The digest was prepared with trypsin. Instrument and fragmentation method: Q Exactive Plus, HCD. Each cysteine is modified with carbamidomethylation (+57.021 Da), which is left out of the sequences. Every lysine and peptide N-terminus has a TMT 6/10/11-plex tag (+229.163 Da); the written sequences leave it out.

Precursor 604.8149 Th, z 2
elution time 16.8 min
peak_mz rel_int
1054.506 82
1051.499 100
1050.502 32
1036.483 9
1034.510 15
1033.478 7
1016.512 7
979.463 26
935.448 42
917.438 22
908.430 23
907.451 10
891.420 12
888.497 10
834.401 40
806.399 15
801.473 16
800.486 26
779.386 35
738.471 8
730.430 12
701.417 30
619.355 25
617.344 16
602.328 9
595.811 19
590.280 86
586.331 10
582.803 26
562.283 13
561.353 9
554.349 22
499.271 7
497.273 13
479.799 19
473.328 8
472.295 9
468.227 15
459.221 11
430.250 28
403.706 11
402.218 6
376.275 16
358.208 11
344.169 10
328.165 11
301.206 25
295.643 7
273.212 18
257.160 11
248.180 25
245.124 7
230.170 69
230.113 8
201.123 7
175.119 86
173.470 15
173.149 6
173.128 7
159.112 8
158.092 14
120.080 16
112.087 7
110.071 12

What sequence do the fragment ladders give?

Neutral mass 1207.615 Da (precursor m/z 604.8149, 2+).

Beginning at water plus a proton (19.018), read the y ions from the C-terminus:
y1 175.119: +156.101 = R
y ion 619.355: +444.236 = a gap, left open
y ion 779.386: +160.031 = C(+57.02)
y ion 908.430: +129.044 = E
From the last y ion up to MH+: 300.19 = A with the terminal +229.16

b series, N-terminal end first, starting from the mass of a proton (1.007):
b1 301.206: +300.199 = A with the terminal +229.16
b2 430.250: +129.044 = E
b3 590.280: +160.030 = C(+57.02)
b5 834.401: +244.121 = possibly F + P, or L/I + M
b6 935.448: +101.047 = T
b7 1034.510: +99.062 = V
From the final b ion to the full peptide (MH+, water subtracted): 156.10 = R

That gives AEC[gap 244.121]TVR; these steps do not settle the rest.

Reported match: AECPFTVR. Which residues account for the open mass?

244.121 Da is PF, whose residues add up to 244.121.
The peptide's calculated mass is 1207.622 Da.

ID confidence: secure
Peak annotations:
590.280,b3
175.119,y1
230.170,cleaved tag
935.448,b6
834.401,b5
779.386,y6
430.250,b2
619.355,y5
301.206,b1
908.430,y7
917.438,b6-H2O
595.811,prec-H2O(2+)
273.212,a1
120.080,imm(F)
1034.510,b7
158.092,y1-NH3
562.283,a3
257.160,y2-NH3
358.208,y3-NH3
907.451,a6
602.328,y5-NH3
201.123,internal TV
112.087,imm(R-NH3)
173.128,internal TV-CO
1016.512,b7-H2O